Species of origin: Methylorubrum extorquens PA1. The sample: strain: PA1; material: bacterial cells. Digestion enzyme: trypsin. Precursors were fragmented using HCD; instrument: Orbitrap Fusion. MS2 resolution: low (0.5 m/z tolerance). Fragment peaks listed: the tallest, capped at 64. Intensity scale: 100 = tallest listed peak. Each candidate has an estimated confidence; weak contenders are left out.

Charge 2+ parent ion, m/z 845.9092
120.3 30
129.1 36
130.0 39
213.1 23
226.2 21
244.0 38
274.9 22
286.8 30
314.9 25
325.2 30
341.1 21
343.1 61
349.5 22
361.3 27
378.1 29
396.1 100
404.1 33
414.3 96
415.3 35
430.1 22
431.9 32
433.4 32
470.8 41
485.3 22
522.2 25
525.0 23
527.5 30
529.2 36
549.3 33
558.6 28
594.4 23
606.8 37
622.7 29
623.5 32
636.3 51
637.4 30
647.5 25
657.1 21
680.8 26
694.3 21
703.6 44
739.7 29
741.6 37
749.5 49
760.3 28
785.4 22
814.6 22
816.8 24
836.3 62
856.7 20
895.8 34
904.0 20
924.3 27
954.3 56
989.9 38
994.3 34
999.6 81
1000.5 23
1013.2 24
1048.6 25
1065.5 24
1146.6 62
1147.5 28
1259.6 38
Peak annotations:
* 549.3 = y4+
* 636.3 = y5+ +S
* 749.5 = y6+ +I
* 836.3 = y7+ +S
* 999.6 = y8+ +Y
* 1146.6 = y9+ +F
* 1259.6 = y10+ +I
* 361.3 = b4+
* 129.1 = y1-H2O+
* 657.1 = y11-H2O++
* 343.1 = b4-H2O+
* 414.3 = b5-H2O+
* 120.3 = Imm-F
* 415.3 = b5-H2O+ M+1
* 1000.5 = y8+ M+1
* 1147.5 = y9+ M+1
Sequences that fit:
#1 SATTAIFYSISNC[Carbamidomethyl]QK	high, 99%
PTMs: carbamidomethylation on C13; Molecular formula: C73H115N19O25S; Matched intensity: 34%; Neutral mass: 1689.804 Da